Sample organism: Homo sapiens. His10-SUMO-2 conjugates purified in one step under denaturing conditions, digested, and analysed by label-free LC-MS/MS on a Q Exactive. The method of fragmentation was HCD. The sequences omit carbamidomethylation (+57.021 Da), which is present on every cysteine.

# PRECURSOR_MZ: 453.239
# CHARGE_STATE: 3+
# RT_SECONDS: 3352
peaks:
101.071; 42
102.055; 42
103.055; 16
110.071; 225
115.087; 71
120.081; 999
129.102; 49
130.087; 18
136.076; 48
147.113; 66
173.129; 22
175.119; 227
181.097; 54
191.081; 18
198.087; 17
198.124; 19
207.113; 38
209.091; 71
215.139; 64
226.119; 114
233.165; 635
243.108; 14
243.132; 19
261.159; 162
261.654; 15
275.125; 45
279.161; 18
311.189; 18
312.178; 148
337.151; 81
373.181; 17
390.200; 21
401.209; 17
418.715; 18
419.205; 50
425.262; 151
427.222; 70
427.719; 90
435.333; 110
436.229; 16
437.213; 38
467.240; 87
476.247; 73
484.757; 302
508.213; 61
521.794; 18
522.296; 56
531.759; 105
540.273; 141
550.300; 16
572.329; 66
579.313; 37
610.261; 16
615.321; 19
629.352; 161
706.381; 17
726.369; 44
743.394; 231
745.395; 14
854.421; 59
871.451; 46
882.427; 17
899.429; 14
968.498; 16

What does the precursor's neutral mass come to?
1356.695 Da, calculated as (m/z − 1.00728) × 3.

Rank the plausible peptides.
FLEPQNGFLHR [high, 99%]

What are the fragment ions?
m/z 120.081: imm. F
m/z 233.165: a2
m/z 484.757: y8++
m/z 743.394: y6
m/z 175.119: y1
m/z 110.071: imm. H
m/z 261.159: b2
m/z 629.352: y5
m/z 425.262: y3
m/z 312.178: y2
m/z 540.273: y9-H2O++
m/z 226.119: PQ internal
m/z 427.719: y7-NH3++
m/z 476.247: y8-NH3++
m/z 572.329: y4
m/z 215.139: LE-CO internal
m/z 854.421: y7-NH3
m/z 871.451: y7
m/z 726.369: y6-NH3
m/z 101.071: imm. Q
m/z 102.055: imm. E
m/z 390.200: b3
m/z 198.124: PQ-CO internal
m/z 243.132: LE internal
m/z 968.498: y8
m/z 436.229: y7++
m/z 243.108: QN internal

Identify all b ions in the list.
b2 and b3.